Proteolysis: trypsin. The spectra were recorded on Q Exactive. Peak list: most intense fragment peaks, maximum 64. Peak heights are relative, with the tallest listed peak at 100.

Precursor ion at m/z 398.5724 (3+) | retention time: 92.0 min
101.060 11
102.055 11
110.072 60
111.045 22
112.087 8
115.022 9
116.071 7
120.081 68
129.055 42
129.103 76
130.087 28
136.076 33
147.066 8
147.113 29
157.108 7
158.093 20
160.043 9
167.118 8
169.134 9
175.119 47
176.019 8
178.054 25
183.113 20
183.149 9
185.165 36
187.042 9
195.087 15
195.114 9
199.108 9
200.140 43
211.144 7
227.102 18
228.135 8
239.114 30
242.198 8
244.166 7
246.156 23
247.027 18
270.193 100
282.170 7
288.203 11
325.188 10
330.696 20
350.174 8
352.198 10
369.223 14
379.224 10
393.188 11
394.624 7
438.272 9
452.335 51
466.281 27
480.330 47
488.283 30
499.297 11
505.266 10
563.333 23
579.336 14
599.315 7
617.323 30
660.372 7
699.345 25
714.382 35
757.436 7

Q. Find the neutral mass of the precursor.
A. M = (m/z − 1.00728) × 3 = 1192.695 Da.

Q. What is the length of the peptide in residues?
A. 10 residues.

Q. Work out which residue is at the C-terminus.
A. Arginine, i.e. R.

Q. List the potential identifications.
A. {"RIPIPELEAR": "99%"}

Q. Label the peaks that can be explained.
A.
175.119,y1
246.156,y2
488.283,y4
617.323,y5
714.382,y6
270.193,b2
480.330,b4
157.108,y1-H2O
158.093,y1-NH3
599.315,y5-H2O
242.198,a2
452.335,a4
102.055,E immonium
112.087,R-NH3 immonium

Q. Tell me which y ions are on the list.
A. y1, y2, y4, y5 and y6.